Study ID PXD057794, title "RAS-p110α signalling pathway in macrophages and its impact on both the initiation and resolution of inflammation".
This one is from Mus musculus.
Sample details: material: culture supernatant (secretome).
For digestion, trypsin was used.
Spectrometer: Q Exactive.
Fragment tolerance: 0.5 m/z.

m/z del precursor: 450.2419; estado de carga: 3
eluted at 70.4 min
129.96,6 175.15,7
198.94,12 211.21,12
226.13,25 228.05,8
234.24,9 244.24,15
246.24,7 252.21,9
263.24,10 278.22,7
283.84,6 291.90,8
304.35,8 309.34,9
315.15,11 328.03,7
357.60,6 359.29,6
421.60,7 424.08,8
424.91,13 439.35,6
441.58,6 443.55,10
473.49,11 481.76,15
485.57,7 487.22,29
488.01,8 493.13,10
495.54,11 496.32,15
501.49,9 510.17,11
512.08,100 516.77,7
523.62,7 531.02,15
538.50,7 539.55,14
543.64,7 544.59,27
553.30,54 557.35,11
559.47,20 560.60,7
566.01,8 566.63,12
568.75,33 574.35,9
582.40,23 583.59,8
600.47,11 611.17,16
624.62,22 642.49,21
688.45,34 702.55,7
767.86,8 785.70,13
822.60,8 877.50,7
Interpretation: DPNHFRPAGLPK
Est. probability: 99%
Elemental formula: C61H93N19O16
Calculated monoisotopic mass: 1347.7048 Da
Mass error: -0.7 ppm
Protein's organism: Mus musculus
Fragment ions:
  244.24 y2
  582.40 y6
  291.90 y6(2+)
  443.55 y8(2+)
  512.08 y9(2+)
  568.75 y10(2+)
  611.17 b5
  553.30 b10(2+)
  226.13 y2-18
  583.59 y6 iso1